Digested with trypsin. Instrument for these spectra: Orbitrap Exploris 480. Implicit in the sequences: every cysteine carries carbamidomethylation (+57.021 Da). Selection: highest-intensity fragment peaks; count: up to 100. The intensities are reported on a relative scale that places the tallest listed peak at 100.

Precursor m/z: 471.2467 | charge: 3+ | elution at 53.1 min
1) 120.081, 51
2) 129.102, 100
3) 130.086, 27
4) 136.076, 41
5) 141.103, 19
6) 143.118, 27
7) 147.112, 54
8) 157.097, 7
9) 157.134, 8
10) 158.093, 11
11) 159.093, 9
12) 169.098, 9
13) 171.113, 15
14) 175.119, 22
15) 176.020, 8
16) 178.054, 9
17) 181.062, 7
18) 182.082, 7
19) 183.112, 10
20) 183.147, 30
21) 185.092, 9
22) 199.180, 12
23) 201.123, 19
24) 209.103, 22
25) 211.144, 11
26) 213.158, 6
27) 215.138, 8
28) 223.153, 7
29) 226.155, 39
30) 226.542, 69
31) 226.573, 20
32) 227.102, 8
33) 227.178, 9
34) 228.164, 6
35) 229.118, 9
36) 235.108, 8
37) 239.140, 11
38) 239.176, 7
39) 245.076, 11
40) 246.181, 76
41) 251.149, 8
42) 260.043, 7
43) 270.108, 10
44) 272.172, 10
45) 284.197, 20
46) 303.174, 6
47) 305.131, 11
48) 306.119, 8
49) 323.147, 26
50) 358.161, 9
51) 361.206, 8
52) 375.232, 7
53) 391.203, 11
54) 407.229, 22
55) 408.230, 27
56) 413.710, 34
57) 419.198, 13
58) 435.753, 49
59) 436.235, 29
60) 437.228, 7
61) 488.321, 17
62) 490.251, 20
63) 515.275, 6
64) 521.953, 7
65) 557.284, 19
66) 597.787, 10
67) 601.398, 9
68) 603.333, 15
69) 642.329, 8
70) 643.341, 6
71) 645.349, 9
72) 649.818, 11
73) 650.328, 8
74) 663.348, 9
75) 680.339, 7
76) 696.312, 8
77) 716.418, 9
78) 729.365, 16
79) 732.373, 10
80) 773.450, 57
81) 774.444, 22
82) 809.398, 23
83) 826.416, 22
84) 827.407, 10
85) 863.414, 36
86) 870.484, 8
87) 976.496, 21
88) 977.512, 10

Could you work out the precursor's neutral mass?
(m/z − 1.00728) × 3 = 1410.718 Da.

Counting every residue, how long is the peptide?
12 residues.

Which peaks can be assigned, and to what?
- 147.112: y1 +K
- 246.181: y2 +V
- 361.206: y3 +D
- 490.251: y4 +E
- 603.333: y5 +I
- 732.373: y6 +E
- 863.414: y7 +M
- 976.496: y8 +I
- 557.284: y9++ +H
- 649.818: y11++ +NA
- 436.235: b4
- 809.398: b7 +IME
- 129.102: y1-H2O
- 130.086: y1-NH3
- 419.198: b4-NH3
- 323.147: int NAH
- 358.161: int IED

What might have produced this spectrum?
LNAHIMEIEDVK
Estimated confidence: firm
Close rivals: none found

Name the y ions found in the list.
y1, y2, y3, y4, y5, y6, y7, y8, y9 and y11.